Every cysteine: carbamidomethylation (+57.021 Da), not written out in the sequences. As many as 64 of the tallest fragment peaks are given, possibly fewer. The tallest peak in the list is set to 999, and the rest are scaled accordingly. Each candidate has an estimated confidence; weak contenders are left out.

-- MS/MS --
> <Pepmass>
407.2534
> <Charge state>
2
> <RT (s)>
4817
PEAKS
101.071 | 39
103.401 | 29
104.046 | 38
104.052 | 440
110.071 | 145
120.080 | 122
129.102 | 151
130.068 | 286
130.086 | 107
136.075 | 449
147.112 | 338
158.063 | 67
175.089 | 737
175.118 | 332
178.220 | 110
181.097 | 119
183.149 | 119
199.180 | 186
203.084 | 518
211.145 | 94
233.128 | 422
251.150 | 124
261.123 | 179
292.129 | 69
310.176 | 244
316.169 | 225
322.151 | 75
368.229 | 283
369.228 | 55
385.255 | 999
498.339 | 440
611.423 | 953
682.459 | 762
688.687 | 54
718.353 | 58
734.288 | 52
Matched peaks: 104.052 is imm M; 175.089 is a2; 175.118 is y1; 183.149 is LP-CO internal; 203.084 is b2; 211.145 is LP internal; 316.169 is b3; 368.229 is y3-NH3; 385.255 is y3; 498.339 is y4; 611.423 is y5; 682.459 is y6
Sequences that fit:
1. MALLPIR (high, 99%)
Mods: none
Formula: C37H68N10O8S
Monoisotopic mass: 812.4942 Da
Intensity explained: 63%
Cleavages seen: 5 of 6
Protein's organism: Homo sapiens
Measured neutral mass: 812.492 Da
Specificity: one end was not made by the enzyme

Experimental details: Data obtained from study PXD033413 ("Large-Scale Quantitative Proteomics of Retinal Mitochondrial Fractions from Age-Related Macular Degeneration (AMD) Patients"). Origin (species): Homo sapiens. Sample details: material: retinal pigment epithelium, organelle-enriched fraction; clinical group: early AMD (Minnesota Grading System stage 2). Enzymatic digestion was performed using trypsin. Tandem mass spectra were obtained on Orbitrap Fusion Lumos.